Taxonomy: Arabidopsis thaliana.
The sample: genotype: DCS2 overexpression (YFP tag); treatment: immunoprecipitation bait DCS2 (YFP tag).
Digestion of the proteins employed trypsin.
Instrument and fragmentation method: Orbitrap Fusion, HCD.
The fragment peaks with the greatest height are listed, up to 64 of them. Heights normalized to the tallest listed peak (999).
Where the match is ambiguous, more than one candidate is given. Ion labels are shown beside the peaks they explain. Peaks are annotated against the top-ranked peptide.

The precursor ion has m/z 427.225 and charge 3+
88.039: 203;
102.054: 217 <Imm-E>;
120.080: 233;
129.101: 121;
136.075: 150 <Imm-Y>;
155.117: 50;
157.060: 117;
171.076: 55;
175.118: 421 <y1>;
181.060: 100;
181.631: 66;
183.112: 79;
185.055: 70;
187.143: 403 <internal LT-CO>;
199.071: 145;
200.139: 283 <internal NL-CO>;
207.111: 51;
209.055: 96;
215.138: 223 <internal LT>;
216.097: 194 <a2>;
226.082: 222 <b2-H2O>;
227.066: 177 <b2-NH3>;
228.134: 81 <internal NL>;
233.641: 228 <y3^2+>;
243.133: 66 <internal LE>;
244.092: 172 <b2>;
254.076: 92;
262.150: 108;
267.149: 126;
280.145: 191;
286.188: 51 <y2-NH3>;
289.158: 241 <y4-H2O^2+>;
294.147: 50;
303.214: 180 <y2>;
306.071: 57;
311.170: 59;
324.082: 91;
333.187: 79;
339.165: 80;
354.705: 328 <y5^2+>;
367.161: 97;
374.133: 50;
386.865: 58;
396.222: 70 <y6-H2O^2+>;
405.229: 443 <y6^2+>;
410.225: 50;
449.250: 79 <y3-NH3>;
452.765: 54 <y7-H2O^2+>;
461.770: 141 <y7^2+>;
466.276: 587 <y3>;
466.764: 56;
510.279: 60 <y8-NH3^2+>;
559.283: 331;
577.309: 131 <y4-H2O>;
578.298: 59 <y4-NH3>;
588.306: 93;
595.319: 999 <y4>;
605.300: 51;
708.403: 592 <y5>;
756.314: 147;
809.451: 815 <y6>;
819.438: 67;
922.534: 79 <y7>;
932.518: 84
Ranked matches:
1. NENLTLEYKR [99%]
Mods: none
Molecular formula: C55H90N16O19
Calculated mass: 1278.6568 Da
Share of listed intensity explained: 69%
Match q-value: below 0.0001
Measured neutral mass: 1278.653 Da
Residues whose order the peaks leave open: N1-E2